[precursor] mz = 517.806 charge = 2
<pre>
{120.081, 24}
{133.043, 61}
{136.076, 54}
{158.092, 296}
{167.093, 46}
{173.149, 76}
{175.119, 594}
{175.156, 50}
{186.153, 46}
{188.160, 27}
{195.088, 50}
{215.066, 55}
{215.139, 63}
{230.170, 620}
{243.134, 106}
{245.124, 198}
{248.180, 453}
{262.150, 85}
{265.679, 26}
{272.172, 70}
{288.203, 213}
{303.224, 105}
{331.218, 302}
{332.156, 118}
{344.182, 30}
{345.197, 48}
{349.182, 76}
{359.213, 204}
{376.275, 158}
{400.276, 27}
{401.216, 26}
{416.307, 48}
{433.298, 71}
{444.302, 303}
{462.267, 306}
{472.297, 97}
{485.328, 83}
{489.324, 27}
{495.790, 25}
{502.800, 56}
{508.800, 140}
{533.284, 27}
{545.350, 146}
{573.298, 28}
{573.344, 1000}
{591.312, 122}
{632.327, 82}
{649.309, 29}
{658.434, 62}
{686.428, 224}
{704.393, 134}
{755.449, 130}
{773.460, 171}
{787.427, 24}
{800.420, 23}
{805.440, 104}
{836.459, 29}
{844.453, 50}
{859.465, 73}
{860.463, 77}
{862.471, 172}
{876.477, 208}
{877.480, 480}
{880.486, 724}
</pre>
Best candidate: [+229.1629]-TLEISSR
Conf.: 95%
PTMs: a TMT 6/10/11-plex tag on the N-terminus; Chemical formula: C41[13C]4H80N11[15N]O15; Explained intensity: 56%; Bond coverage: 6 of 6; Measured neutral mass: 1033.597 Da
Peaks accounted for: 158.092 = y1-NH3, 175.119 = y1, 215.139 = int(LE-CO), 230.170 = tag ion, 243.134 = int(LE), 245.124 = y2-NH3, 262.150 = y2, 303.224 = a1, 331.218 = b1, 332.156 = y3-NH3, 349.182 = y3, 416.307 = a2, 444.302 = b2, 462.267 = y4, 508.800 = precursor-H2O²⁺, 545.350 = a3, 573.298 = y5-H2O, 573.344 = b3, 591.312 = y5, 658.434 = a4, 686.428 = b4, 704.393 = y6, 755.449 = b5-H2O, 773.460 = b5

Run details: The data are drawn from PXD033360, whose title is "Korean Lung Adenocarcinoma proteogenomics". This one is from Homo sapiens. Sample details: material: lung tissue; clinical group: never-smoker lung adenocarcinoma without EGFR or ALK alteration; extract: tryptic peptides, high-pH reversed-phase fraction, global proteome; fraction: 15. enzyme=trypsin. Peptides were fragmented with HCD and the spectra were recorded on Q Exactive.